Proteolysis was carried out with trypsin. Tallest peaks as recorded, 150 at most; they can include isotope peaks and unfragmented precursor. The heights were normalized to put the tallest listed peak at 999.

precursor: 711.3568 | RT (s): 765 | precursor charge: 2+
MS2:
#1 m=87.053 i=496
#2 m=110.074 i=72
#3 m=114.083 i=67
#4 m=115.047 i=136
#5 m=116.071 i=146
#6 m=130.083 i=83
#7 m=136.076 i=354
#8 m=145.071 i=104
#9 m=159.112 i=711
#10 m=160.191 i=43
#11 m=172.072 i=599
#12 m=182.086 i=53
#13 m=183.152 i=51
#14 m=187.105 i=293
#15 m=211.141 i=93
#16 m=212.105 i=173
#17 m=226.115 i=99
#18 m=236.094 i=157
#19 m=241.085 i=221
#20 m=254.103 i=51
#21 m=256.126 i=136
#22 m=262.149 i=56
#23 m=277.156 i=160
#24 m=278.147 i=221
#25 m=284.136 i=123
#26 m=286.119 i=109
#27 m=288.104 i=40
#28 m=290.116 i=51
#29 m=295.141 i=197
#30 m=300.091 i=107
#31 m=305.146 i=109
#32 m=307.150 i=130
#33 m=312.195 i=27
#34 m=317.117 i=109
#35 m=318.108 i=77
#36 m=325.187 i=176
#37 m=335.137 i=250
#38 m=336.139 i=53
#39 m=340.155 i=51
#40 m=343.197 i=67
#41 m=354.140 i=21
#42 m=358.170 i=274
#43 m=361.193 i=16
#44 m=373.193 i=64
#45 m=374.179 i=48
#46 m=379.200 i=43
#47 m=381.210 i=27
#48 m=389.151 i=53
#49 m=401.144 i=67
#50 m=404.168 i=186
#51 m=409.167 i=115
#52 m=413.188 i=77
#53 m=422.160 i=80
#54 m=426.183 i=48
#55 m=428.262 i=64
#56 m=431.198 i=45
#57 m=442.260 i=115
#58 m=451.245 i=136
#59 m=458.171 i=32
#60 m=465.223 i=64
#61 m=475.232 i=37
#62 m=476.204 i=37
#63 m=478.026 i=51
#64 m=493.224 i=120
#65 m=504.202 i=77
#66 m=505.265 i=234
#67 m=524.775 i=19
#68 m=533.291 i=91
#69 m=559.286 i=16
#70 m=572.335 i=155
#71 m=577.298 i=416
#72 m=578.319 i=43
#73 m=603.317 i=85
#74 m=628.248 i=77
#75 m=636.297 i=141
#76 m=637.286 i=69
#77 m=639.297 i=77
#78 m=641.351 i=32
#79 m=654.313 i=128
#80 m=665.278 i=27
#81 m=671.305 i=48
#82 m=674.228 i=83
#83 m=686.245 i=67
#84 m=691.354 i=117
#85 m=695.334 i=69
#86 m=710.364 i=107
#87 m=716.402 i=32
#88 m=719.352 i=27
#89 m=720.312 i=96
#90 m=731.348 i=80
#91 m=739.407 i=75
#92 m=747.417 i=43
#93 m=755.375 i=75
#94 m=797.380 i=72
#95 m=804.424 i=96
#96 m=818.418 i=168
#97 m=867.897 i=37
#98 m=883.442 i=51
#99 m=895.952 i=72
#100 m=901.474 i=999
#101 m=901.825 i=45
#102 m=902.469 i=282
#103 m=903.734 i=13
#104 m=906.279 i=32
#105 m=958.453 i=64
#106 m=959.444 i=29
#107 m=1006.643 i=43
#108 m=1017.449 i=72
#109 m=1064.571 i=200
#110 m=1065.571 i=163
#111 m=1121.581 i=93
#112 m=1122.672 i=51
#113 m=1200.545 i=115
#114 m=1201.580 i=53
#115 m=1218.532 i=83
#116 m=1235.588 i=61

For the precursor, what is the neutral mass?
1420.699 Da, calculated as (m/z − 1.00728) × 2.

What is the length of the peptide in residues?
It contains 13 residues.

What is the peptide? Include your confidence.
{"SVNGYPLNPTMTK": 0.99}

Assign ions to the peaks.
y8 (901.474) | a2 (159.112) | imm N (87.053) | y5 (577.298) | imm Y (136.076) | b2 (187.105) | y8 iso1 (902.469) | b4 (358.170) | internal-NGY (335.137) | y9 (1064.571) | internal-PLN (325.187) | y9 iso1 (1065.571) | y8 2+ (451.245) | y6 (691.354) | y7 (804.424) | y10 (1121.581) | y1-NH3 (130.083) | y11-NH3 (1218.532) | b7 (731.348) | b5-NH3 (504.202) | y11 (1235.588) | internal-NGY iso1 (336.139) | b4-H2O (340.155) | y8-H2O (883.442) | internal-PTMT (431.198) | y3 (379.200) | y3-H2O (361.193) | y5-H2O (559.286)

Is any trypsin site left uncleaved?
Zero.